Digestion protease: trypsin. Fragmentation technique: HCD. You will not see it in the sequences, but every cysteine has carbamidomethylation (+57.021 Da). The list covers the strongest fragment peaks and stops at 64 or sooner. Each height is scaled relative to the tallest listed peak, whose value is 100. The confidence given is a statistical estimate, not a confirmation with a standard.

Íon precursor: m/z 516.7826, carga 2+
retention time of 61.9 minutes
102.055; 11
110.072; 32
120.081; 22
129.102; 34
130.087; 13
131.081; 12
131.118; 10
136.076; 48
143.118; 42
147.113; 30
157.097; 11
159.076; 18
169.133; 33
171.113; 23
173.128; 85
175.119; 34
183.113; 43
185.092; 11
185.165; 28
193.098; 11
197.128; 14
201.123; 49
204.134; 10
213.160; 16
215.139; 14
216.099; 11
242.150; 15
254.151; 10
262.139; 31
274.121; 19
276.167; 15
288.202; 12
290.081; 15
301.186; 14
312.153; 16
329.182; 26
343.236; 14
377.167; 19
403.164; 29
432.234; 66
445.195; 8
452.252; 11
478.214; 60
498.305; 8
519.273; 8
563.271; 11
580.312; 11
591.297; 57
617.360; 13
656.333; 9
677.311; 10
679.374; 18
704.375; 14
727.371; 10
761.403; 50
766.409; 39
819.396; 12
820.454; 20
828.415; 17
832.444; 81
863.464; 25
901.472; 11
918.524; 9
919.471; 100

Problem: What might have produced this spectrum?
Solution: ISAGIITDDK
Chance of being right: 99%
Competing matches: none

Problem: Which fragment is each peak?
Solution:
129.102 → y1-H2O
130.087 → y1-NH3
131.081 → int SA-CO
143.118 → int GI-CO
147.113 → y1
159.076 → int SA
171.113 → int GI
173.128 → a2
183.113 → b2-H2O
197.128 → int IT-H2O
201.123 → b2
215.139 → int IT
216.099 → int SAG
242.150 → int AGI
254.151 → b3-H2O
262.139 → y2
301.186 → a4
329.182 → b4
377.167 → y3
445.195 → int ITDD
478.214 → y4
591.297 → y5
704.375 → y6
761.403 → y7
832.444 → y8
919.471 → y9